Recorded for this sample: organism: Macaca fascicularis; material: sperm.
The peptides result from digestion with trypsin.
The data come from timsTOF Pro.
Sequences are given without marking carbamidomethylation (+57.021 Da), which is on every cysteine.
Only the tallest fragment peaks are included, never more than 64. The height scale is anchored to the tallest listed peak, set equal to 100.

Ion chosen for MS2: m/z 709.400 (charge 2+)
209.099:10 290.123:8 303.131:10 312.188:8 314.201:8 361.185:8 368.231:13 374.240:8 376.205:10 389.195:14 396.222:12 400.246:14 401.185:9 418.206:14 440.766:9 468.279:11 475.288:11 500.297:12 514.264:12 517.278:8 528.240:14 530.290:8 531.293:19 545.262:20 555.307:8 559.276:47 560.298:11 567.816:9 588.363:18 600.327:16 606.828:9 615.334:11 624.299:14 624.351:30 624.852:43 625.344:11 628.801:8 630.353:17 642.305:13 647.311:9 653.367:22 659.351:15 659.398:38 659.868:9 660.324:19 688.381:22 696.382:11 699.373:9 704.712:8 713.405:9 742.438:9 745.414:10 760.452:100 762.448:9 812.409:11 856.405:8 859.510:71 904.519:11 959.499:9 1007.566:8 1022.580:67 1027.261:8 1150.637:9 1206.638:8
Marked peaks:
y7 760.452
y8 859.510
y9 1022.580
b5 559.276
y11^2 iso1 624.852
y6 659.398
y11^2 624.351
y5 588.363
b4 396.222
y4 475.288
b8-18 812.409
y11-18^2 615.334
y7-18 742.438
y10 1150.637
y3 374.240
Likeliest peptide: LGPQYVTAITNLK
Reliability: near certain, 99%
Molecular formula: C65H108N16O19
Intensity explained: 46%
Bond coverage: 9 of 12
Termini: one end was not made by the enzyme
Order not shown by the fragments: L1-G2, N11-K13